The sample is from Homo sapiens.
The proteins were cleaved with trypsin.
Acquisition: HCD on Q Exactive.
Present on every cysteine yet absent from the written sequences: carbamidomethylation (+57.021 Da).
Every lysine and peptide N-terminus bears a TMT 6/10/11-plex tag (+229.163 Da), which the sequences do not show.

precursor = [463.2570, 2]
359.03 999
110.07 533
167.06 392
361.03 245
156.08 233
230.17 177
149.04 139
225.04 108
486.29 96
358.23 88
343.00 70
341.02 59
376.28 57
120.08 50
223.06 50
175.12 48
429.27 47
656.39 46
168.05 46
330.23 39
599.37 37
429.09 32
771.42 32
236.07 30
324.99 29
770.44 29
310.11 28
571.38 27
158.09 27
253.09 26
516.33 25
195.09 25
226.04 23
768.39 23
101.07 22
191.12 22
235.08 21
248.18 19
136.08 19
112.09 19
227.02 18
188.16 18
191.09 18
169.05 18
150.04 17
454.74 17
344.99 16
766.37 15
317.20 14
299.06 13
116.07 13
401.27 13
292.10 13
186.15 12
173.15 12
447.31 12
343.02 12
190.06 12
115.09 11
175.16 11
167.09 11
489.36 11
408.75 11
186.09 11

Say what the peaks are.
156.08 -> y1 +H, 358.23 -> b1 +Q, 429.27 -> b2 +A, 486.29 -> b3 +G, 599.37 -> b4 +L, 656.39 -> b5 +G, 770.44 -> b6 +N, 253.09 -> y2-17, 310.11 -> y3-17, 330.23 -> a1, 401.27 -> a2, 571.38 -> a4, 454.74 -> precursor-17^2, 101.07 -> immonium Q, 110.07 -> immonium H, 230.17 -> cleaved tag

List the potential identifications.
{"QAGLGNH": "98%"}

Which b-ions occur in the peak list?
b1, b2, b3, b4, b5 and b6.

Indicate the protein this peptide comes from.
Transforming growth factor-beta-induced protein ig-h3 (TGFBI, Q15582), residues 397 to 403.